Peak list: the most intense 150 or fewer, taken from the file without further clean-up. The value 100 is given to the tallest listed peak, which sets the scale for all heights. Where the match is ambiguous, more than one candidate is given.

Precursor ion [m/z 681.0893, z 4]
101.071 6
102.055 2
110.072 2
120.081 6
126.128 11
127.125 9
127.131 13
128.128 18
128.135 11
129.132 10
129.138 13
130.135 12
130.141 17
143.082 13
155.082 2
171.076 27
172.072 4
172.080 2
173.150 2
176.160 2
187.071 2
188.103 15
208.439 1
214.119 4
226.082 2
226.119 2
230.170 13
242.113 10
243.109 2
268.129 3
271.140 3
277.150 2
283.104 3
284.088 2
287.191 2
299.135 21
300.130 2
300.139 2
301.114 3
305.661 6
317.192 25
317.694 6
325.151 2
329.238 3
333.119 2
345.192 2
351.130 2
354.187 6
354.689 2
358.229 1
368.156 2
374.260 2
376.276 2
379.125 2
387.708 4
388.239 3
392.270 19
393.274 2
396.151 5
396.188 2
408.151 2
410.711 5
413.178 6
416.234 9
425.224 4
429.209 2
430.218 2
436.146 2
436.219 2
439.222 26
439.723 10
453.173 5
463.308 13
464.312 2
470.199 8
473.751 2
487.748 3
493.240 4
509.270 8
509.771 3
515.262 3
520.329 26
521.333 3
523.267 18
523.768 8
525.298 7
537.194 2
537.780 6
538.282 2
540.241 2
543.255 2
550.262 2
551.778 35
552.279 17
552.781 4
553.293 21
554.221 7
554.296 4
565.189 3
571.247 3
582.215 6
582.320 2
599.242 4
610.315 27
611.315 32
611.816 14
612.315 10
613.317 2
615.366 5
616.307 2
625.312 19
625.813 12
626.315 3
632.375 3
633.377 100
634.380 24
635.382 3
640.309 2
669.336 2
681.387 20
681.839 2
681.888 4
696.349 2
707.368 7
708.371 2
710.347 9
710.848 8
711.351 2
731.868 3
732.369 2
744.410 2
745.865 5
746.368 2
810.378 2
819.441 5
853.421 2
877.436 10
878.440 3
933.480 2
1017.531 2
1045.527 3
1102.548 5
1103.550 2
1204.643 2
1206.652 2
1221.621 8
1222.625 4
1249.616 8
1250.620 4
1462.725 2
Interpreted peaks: none
Best match: no reliable match

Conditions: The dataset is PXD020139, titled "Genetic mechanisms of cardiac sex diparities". Sampled organism(s): Mus musculus. Proteolysis was carried out with trypsin. Instrument: Q Exactive HF (fragmentation by HCD).